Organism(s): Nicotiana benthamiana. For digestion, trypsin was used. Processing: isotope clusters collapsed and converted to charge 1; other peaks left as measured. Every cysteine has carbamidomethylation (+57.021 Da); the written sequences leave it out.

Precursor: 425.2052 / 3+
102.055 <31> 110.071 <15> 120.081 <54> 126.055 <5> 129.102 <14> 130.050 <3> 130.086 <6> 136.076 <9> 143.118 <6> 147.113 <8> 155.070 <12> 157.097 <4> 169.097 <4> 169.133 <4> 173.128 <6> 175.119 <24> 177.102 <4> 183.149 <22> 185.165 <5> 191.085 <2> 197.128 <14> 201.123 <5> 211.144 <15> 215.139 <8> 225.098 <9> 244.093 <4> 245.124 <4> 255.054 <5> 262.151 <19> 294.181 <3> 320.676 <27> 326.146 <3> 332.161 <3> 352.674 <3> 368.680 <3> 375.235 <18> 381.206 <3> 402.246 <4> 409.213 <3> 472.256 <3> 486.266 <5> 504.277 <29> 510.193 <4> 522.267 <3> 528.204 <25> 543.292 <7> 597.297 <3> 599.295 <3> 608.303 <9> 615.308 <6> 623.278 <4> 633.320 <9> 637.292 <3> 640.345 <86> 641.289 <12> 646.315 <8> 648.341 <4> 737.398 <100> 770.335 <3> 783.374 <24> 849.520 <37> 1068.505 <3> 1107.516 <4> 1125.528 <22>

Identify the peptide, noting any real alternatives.
SHTSDLEEISR (very strong)

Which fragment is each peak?
E immonium: 102.055
H immonium: 110.071
y1: 175.119
b2: 225.098
y2-NH3: 245.124
y2: 262.151
b3: 326.146
y3: 375.235
y4-H2O: 486.266
y4: 504.277
b5-H2O: 510.193
b5: 528.204
y5-H2O: 615.308
b6-H2O: 623.278
y5: 633.320
b6: 641.289
b7: 770.335

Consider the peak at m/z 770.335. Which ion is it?
m/z 770.335 is due to b7, that is, the first 7 residues (SHTSDLE), charge 1+.

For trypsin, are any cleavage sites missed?
No missed cleavages.